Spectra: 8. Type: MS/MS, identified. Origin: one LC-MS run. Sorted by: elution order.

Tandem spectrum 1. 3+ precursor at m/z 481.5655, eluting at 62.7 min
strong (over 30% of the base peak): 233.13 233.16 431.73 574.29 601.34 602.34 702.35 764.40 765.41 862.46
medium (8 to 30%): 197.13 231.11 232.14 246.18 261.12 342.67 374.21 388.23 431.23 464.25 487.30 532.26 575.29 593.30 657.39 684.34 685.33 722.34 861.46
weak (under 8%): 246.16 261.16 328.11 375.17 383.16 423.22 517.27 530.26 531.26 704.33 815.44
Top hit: YKVGDSAEESMVK - 90%
Mods: none
Chemical formula: C61H99N15O23S
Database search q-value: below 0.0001
Assigned peaks:
246.18  y2
374.21  b3-NH3
431.23  b4-NH3
464.25  y4
575.29  y5-H2O
593.30  y5
704.33  b7-NH3
722.34  y6

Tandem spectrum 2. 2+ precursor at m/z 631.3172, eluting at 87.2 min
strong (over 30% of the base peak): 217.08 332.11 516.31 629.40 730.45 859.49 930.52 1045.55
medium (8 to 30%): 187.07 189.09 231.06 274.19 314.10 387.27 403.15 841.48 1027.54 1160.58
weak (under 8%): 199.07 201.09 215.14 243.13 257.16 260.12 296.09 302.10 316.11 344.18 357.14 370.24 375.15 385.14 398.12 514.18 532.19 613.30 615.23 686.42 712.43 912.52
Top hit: TDDAETIEIVR - 99%
Mods: none
Chemical formula: C52H88N14O22
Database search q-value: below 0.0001
Assigned peaks:
187.07  DA internal
189.09  a2
199.07  b2-H2O
201.09  AE internal
215.14  TI internal
217.08  b2
231.06  DD internal
243.13  IE internal
257.16  y2-NH3
274.19  y2
302.10  DDA internal
314.10  b3-H2O
316.11  DAE internal
332.11  b3
344.18  ETI internal
370.24  y3-NH3
375.15  a4
385.14  b4-H2O
387.27  y3
403.15  b4
514.18  b5-H2O
516.31  y4
532.19  b5
615.23  b6-H2O
629.40  y5
712.43  y6-H2O
730.45  y6
841.48  y7-H2O
859.49  y7
912.52  y8-H2O
930.52  y8
1027.54  y9-H2O
1045.55  y9
1160.58  y10

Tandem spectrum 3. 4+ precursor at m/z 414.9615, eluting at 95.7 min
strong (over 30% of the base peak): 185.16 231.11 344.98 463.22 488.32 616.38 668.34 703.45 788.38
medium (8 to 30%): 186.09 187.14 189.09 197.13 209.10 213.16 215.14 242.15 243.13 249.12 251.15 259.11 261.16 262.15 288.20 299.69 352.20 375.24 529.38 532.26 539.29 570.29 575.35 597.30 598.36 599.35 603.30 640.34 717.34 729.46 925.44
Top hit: EFGALTLHANAGYHR - 90%
Mods: none
Chemical formula: C74H109N23O21
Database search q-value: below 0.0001
Assigned peaks:
242.15  GAL internal
249.12  a2
259.11  b2-H2O
352.20  TLH internal
463.22  y8++
532.26  y4
570.29  y10++
603.30  y5
717.34  y6
788.38  y7
925.44  y8

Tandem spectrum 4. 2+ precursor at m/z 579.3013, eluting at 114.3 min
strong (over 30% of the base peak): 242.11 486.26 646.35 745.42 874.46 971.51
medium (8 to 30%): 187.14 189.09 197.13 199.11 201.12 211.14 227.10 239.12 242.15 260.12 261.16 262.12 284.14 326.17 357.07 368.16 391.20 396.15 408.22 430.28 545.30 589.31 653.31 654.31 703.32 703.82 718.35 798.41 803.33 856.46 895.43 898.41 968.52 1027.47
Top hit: WPEVTDVVGR - 99%
Mods: none
Chemical formula: C52H80N14O16
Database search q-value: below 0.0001
Assigned peaks:
199.11  PE-CO internal
201.12  VT internal
227.10  PE internal
284.14  b2
326.17  PEV internal
430.28  y4
486.26  y9++
545.30  y5
646.35  y6
745.42  y7
856.46  y8-H2O
874.46  y8
971.51  y9

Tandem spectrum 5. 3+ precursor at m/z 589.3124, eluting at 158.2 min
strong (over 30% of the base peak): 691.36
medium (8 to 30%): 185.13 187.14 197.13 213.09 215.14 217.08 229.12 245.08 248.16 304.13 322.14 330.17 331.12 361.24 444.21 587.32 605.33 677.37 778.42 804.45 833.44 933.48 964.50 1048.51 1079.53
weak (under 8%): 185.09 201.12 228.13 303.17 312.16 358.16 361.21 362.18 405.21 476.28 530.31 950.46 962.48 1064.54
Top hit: LAVGYTLDEITNDITK - 99%
Mods: none
Chemical formula: C78H128N18O28
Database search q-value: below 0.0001
Assigned peaks:
185.13  b2
187.14  TL-CO internal
197.13  TL-H2O internal
201.12  LD-CO internal
215.14  TL internal
217.08  DE-CO internal
228.13  AVG internal
229.12  LD internal
245.08  DE internal
248.16  y2
304.13  GYT-H2O internal
312.16  TLD-H2O internal
322.14  GYT internal
330.17  TLD internal
331.12  TND internal
358.16  LDE internal
361.24  y3
444.21  ITND internal
587.32  b6-H2O
605.33  b6
691.36  y6
804.45  y7
833.44  b8
933.48  y8
962.48  b9
1048.51  y9

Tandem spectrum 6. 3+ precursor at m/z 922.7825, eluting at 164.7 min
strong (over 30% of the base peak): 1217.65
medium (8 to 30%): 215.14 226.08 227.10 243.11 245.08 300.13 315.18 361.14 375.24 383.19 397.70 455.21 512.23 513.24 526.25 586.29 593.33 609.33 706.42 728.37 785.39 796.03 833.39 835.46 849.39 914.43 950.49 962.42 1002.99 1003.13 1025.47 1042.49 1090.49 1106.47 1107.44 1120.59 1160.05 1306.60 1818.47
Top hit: NQGIDSGM[Oxidation]ASELTTQPGLDEIFALSR - 90%
Mods: oxidation on M8
Chemical formula: C116H188N32O44S
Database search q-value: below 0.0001
Assigned peaks:
215.14  LT internal
226.08  b2-NH3
243.11  b2
245.08  DE internal
300.13  b3
375.24  y3
383.19  PGLD internal
512.23  PGLDE internal
593.33  y5
609.33  y11++
706.42  y6
835.46  y7
950.49  y8
1120.59  y10
1217.65  y11

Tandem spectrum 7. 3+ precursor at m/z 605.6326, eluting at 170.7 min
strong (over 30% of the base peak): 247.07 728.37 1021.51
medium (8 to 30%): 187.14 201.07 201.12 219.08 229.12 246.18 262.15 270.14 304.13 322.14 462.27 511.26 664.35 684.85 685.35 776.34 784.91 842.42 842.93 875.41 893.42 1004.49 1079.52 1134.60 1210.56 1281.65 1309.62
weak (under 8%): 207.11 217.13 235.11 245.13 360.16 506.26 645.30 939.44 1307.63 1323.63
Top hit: MDLSSFLPFRDEMVK - 99%
Mods: none
Chemical formula: C81H127N19O24S2
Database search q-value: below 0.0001
Assigned peaks:
201.12  LS internal
207.11  SF-CO internal
217.13  PF-CO internal
219.08  a2
229.12  DL internal
235.11  SF internal
245.13  PF internal
246.18  y2
247.07  b2
304.13  SSF-H2O internal
322.14  SSF internal
360.16  b3
506.26  y4
511.26  y8++
645.30  PFRDE internal
684.85  y11++
685.35  y11++ isotope
728.37  y12++
776.34  PFRDEM internal
784.91  y13++
842.42  y14++
842.93  y14++ isotope
1004.49  y8-NH3
1021.51  y8
1134.60  y9
1309.62  b11

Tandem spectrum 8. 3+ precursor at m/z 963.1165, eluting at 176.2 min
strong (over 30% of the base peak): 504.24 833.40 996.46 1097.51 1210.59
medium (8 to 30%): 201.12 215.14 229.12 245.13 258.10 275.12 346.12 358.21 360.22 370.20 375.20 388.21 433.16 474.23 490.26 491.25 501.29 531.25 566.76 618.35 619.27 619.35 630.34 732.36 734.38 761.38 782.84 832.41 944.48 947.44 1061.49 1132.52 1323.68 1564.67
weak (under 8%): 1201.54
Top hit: HHLLEMADNASTEDLLTYTLDEAER - 99%
Mods: none
Chemical formula: C122H191N33O46S
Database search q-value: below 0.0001
Assigned peaks:
201.12  DL-CO internal
215.14  LT internal
229.12  DL internal
275.12  b2
346.12  TED internal
370.20  b3-H2O
375.20  y3
388.21  b3
433.16  STED internal
474.23  b8++
501.29  b4
504.24  y4
531.25  b9++
566.76  b10++
619.27  y5
630.34  b5
732.36  y6
761.38  b6
782.84  b14++
832.41  b7
833.40  y7
947.44  b8
996.46  y8
1061.49  b9
1097.51  y9
1132.52  b10
1201.54  b11-H2O
1210.59  y10
1323.68  y11
1564.67  b14

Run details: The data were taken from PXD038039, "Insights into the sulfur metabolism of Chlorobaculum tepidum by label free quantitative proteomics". Species sampled: Chlorobaculum tepidum TLS. The enzyme used for digestion was trypsin. Note that fragmentation was by HCD.